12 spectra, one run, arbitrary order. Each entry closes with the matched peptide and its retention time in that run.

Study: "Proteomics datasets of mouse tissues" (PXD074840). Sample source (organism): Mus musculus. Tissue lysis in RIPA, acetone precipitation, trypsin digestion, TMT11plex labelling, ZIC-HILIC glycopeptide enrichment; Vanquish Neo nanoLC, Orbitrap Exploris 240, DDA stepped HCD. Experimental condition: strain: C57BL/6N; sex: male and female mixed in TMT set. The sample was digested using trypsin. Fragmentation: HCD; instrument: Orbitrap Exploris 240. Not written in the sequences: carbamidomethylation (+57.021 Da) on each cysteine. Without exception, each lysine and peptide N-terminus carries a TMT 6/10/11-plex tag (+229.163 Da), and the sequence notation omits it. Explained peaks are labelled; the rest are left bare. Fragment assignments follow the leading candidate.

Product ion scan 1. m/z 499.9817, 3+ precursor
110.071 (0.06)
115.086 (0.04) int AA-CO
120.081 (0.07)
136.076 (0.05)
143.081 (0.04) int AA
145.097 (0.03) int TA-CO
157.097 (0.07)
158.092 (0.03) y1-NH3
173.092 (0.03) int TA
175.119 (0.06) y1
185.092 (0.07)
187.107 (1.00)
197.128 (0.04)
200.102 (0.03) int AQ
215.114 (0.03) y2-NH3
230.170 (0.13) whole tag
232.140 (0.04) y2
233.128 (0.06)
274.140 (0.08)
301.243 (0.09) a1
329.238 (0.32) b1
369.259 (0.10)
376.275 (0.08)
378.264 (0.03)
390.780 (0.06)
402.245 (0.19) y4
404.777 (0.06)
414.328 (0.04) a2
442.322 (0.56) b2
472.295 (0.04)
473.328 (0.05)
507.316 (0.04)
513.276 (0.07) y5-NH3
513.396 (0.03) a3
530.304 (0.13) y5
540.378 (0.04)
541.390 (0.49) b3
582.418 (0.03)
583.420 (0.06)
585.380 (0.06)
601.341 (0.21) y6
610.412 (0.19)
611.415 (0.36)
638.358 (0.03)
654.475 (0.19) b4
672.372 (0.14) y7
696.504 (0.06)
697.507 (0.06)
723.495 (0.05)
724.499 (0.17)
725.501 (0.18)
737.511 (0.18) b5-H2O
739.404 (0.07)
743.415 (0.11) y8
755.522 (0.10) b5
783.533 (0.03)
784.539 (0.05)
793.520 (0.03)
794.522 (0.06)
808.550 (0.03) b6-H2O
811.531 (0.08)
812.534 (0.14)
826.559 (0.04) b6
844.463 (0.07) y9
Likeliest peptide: VIVLTAAAQGIGR
How sure: confident, 99%
Other candidates: none found
RT (min): 57.6

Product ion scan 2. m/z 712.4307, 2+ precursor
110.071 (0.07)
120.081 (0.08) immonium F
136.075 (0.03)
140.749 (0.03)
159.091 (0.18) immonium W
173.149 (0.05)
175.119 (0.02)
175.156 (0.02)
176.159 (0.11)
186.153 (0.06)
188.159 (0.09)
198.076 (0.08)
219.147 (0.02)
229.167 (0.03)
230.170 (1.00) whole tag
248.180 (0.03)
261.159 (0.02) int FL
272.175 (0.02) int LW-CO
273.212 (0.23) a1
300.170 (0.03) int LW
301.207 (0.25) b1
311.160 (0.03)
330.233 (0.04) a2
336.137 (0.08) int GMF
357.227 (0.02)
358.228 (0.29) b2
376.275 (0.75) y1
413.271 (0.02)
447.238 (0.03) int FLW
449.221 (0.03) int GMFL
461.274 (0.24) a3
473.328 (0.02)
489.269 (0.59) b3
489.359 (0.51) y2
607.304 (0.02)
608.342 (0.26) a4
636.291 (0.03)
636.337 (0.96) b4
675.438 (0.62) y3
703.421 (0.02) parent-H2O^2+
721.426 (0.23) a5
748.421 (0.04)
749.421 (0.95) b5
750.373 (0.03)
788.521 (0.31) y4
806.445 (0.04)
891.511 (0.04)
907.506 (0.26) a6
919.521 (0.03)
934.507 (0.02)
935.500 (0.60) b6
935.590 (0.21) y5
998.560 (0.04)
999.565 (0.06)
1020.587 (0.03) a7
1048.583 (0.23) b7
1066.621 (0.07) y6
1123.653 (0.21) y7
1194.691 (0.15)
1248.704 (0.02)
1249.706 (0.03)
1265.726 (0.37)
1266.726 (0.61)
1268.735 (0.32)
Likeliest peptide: AGMFLWIK
How sure: confident, 99%
Other candidates: none found
RT (min): 73.2

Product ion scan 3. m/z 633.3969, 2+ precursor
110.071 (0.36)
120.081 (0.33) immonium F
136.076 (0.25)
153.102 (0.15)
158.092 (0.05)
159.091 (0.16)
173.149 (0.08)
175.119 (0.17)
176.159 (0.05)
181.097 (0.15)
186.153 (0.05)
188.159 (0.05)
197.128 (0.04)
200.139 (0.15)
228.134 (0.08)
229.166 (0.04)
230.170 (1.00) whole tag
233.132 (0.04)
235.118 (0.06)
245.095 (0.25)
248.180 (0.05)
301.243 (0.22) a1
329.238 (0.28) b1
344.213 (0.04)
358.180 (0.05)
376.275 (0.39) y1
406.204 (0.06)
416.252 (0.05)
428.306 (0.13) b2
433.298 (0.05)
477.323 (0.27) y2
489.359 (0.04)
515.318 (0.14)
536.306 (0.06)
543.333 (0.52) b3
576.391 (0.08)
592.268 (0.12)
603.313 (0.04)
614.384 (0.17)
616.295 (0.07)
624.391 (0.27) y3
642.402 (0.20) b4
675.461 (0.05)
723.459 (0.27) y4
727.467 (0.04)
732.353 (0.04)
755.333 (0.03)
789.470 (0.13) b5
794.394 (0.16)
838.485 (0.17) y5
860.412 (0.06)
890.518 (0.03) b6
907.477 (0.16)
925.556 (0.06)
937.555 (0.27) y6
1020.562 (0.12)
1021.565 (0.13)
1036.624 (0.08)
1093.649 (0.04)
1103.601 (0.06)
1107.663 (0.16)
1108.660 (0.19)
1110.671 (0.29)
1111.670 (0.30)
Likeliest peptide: VVDVFTK
How sure: confident, 99%
Other candidates: none found
Looks chimeric with: WVVIGDENYGEGSSR, charge 3, m/z 632.98; its peaks: y1 175.119, y4 406.204, b2 515.318, y6 592.268, b3 614.384, b4 727.467, y7 755.333
RT (min): 53.8

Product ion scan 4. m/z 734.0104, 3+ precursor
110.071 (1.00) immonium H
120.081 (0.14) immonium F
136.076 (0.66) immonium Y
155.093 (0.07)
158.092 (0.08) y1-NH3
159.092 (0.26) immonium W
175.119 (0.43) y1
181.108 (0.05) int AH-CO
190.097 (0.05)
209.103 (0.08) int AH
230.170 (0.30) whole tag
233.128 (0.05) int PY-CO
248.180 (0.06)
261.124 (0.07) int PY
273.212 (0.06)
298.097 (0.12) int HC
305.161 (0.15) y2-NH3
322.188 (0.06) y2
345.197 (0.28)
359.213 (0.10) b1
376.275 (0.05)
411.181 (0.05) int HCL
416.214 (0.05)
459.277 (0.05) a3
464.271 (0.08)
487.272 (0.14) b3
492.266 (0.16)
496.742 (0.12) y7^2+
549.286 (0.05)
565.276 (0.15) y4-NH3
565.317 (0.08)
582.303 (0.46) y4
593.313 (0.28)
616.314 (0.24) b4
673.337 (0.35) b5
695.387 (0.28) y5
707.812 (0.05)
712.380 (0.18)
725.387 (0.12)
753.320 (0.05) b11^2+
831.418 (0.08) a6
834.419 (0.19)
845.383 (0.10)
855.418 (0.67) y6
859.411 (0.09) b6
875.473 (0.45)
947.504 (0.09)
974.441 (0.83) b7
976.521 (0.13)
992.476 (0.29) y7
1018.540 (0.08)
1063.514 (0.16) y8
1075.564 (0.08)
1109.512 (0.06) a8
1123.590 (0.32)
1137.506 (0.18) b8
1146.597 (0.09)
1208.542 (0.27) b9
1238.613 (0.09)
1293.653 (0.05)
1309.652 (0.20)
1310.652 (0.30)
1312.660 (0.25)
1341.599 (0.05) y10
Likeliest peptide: EGAEGWDYAHCLPYFR
How sure: confident, 99%
Other candidates: none found
Looks chimeric with: DFTPSGIAGAFR, charge 2, m/z 734.39; its peaks: b2 492.266, b3 593.313, b6 834.419, y9 875.473, b7 947.504, y10 976.521, b8 1018.540, b9 1075.564, y11 1123.590, b10 1146.597
RT (min): 57.3

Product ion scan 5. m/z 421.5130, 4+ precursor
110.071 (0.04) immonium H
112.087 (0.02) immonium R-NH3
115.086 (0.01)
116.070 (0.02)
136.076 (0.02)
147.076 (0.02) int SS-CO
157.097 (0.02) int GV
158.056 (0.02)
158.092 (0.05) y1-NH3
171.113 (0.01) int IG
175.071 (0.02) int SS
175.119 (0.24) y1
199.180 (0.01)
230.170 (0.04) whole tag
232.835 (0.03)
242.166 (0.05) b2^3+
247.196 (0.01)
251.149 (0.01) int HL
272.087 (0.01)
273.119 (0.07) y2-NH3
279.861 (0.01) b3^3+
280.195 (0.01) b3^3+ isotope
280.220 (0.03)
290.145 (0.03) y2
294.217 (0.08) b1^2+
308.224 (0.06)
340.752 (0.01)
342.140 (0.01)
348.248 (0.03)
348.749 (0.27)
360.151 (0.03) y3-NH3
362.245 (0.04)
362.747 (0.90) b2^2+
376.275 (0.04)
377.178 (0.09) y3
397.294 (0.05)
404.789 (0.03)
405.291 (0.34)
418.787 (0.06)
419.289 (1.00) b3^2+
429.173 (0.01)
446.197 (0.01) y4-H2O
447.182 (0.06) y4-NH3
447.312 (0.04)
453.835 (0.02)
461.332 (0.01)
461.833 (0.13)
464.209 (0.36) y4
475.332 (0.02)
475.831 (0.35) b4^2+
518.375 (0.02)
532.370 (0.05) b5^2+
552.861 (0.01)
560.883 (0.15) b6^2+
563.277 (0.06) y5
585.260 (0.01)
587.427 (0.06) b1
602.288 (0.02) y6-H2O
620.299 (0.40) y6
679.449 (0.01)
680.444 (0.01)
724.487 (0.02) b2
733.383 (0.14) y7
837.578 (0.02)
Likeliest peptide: KHLIIGVSSDR
How sure: confident, 99%
Other candidates: none found
RT (min): 35.3

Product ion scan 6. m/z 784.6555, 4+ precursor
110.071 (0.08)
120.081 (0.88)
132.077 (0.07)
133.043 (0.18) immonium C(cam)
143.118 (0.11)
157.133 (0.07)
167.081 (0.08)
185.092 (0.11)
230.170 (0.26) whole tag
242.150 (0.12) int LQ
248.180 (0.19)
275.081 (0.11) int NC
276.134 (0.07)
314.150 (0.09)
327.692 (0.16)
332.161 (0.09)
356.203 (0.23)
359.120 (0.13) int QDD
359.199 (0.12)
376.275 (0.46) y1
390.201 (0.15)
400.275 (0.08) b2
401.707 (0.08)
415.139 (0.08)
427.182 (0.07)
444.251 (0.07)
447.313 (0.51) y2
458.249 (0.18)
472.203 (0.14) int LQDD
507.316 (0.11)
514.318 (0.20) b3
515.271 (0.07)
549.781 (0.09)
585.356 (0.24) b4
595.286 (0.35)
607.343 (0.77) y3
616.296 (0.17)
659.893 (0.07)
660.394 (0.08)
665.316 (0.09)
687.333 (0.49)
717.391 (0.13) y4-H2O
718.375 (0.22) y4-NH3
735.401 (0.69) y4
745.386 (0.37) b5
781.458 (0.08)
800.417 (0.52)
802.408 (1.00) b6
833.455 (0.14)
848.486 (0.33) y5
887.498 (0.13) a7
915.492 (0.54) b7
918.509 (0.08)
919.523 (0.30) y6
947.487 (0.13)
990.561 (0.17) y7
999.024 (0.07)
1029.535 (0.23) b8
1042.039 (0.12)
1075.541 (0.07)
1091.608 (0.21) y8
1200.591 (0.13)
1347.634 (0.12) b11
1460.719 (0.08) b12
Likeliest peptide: AVNACGINCSALLQDDITAAIQCAK
How sure: confident, 99%
Other candidates: none found
RT (min): 71.3

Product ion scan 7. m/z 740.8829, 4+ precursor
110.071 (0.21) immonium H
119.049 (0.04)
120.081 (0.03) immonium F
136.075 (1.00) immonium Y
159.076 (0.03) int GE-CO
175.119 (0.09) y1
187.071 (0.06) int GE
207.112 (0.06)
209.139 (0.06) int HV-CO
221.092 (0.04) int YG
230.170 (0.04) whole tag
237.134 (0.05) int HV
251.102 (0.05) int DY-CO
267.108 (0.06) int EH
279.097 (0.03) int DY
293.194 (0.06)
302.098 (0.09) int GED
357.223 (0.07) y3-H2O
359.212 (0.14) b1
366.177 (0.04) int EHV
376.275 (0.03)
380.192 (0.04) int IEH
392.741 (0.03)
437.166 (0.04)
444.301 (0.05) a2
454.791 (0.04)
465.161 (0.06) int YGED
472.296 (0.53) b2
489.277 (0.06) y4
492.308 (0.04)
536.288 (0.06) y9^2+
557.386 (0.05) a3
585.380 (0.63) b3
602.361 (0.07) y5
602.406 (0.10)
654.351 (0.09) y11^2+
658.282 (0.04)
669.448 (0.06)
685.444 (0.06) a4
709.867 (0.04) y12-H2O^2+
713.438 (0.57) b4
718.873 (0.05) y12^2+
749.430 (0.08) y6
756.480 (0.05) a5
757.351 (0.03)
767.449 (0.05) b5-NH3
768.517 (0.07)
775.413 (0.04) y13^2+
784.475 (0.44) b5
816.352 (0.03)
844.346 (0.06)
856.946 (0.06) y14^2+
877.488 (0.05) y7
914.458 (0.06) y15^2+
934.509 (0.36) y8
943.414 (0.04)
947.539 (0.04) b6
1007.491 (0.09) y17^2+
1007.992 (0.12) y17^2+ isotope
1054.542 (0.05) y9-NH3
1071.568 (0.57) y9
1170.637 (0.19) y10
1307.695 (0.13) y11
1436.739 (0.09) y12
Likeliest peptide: ELLQAYGEDYIEHVHGQFLNSLR
How sure: confident, 99%
Other candidates: none found
RT (min): 68.4

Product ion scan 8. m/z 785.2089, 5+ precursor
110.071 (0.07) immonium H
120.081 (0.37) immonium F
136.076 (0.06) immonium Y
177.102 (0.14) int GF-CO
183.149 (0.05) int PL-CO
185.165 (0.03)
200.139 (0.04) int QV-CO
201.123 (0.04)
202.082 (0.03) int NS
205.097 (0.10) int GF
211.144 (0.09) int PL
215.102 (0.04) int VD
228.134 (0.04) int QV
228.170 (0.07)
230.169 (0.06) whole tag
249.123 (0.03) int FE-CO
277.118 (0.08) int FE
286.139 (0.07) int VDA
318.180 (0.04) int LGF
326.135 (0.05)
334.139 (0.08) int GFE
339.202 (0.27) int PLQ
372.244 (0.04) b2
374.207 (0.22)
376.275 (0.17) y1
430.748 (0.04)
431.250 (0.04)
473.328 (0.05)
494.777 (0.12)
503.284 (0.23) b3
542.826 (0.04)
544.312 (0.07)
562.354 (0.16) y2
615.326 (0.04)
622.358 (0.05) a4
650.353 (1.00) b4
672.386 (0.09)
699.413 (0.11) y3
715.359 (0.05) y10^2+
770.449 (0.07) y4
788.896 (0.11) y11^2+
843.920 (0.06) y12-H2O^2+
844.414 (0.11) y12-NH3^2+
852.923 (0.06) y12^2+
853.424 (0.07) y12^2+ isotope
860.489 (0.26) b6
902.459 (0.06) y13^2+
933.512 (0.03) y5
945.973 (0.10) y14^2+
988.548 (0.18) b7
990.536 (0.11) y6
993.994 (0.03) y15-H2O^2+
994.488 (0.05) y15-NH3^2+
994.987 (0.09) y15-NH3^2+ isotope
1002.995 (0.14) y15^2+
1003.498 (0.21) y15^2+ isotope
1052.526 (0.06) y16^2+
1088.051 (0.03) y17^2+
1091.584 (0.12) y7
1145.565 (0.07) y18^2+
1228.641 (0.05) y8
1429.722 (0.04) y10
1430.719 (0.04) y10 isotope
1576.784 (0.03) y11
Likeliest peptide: AAMFPLQVLGFEVDAVNSVQFSNHTGYAHWK
How sure: confident, 99%
Other candidates: none found
RT (min): 86.0

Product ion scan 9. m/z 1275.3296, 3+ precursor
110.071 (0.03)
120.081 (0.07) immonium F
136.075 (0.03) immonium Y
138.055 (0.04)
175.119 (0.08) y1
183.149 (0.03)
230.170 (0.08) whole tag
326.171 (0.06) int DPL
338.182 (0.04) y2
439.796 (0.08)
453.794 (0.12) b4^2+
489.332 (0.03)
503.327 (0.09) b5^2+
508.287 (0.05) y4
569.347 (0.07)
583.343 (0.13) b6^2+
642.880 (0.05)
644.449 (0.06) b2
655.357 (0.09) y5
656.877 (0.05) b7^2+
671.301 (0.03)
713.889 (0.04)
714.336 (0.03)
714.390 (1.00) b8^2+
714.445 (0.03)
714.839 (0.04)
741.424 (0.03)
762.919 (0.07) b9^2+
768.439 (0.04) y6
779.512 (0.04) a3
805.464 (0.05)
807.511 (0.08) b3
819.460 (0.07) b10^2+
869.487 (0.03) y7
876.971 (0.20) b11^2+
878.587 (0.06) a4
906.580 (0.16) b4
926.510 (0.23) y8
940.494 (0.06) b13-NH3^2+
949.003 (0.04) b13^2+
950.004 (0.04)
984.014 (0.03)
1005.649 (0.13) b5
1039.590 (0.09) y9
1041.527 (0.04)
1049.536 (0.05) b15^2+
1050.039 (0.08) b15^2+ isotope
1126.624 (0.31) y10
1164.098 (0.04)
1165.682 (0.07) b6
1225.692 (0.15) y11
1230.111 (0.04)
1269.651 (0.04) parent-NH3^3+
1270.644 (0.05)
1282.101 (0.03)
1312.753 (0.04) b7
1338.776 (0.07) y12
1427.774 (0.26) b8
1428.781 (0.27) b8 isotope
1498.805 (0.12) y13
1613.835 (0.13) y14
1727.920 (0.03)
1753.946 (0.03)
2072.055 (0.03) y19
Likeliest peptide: GKYVVCFDPLDGSSNIDCLVSIGTIFGIYR
How sure: confident, 99%
Other candidates: none found
RT (min): 92.1

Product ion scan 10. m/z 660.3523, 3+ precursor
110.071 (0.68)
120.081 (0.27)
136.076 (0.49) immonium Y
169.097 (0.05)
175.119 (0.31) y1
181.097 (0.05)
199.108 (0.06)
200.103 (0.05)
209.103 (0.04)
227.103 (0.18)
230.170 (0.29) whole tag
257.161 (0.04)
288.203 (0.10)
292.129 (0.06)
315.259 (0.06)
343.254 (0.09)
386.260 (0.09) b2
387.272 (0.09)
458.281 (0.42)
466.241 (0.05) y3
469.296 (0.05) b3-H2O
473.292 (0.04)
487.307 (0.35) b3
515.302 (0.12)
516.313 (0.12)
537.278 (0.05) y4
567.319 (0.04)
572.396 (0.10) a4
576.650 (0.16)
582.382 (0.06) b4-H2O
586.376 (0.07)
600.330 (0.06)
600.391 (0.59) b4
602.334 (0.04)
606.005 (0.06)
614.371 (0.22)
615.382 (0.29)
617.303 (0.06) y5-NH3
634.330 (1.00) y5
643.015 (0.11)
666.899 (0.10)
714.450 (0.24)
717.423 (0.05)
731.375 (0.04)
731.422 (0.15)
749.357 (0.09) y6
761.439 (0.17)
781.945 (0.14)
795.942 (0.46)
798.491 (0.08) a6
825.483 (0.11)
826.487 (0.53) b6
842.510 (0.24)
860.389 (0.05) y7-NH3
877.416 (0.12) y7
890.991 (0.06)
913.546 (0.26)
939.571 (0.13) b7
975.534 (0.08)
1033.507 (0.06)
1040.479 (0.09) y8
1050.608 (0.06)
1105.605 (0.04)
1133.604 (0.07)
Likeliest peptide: GVTLPELYQDPAYQR
How sure: confident, 99%
Other candidates: none found
RT (min): 55.6

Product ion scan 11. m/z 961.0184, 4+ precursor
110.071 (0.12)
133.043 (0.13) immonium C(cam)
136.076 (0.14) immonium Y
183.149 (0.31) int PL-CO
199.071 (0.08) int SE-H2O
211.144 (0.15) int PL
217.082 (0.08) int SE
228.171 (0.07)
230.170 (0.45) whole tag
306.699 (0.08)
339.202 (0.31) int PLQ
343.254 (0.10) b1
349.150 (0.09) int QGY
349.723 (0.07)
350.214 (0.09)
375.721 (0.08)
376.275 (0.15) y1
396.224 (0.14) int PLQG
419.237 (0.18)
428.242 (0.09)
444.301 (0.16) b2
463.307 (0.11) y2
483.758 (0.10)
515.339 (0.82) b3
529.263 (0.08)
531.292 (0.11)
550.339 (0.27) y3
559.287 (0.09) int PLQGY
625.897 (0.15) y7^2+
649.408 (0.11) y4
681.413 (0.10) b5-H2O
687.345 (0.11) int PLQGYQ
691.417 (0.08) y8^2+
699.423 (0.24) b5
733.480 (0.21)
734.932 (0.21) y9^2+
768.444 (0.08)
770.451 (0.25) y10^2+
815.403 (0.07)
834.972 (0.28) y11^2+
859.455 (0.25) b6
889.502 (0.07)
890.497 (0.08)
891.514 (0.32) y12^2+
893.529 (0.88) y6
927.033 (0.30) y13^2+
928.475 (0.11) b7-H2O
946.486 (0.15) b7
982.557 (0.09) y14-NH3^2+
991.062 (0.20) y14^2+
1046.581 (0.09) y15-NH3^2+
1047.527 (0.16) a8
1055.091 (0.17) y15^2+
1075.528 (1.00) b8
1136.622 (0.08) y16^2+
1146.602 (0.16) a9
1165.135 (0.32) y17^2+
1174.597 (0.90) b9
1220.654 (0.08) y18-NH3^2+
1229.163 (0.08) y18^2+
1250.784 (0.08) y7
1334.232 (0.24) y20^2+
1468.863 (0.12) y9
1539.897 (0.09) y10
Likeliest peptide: LTAPSCSEVPLQGYQQALEASMKPFVSSK
How sure: confident, 99%
Other candidates: none found
RT (min): 75.7

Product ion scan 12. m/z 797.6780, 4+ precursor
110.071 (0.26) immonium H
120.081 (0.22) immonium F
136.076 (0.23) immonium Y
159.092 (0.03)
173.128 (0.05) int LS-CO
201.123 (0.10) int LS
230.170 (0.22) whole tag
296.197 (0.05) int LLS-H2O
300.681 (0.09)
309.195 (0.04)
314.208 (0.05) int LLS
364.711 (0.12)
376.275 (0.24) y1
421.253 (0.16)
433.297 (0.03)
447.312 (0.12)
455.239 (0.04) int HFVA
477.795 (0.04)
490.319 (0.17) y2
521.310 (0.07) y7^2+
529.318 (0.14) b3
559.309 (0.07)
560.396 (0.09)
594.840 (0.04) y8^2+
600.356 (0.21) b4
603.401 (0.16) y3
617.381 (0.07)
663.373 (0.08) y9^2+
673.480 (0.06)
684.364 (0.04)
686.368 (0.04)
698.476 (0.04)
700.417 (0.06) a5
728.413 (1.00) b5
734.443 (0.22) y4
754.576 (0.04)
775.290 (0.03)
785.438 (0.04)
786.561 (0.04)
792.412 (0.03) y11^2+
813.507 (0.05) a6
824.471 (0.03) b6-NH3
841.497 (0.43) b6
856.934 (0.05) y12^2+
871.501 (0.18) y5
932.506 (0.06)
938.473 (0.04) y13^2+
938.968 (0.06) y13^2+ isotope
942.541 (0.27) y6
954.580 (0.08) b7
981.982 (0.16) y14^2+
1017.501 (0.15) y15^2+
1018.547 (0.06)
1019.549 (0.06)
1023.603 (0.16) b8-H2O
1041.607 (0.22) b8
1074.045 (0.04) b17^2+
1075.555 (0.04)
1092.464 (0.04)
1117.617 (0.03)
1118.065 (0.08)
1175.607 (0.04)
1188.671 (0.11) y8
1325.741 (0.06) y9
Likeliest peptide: ELGAQLLSLASYEEEHFVAHMLNK
How sure: confident, 99%
Other candidates: none found
RT (min): 92.2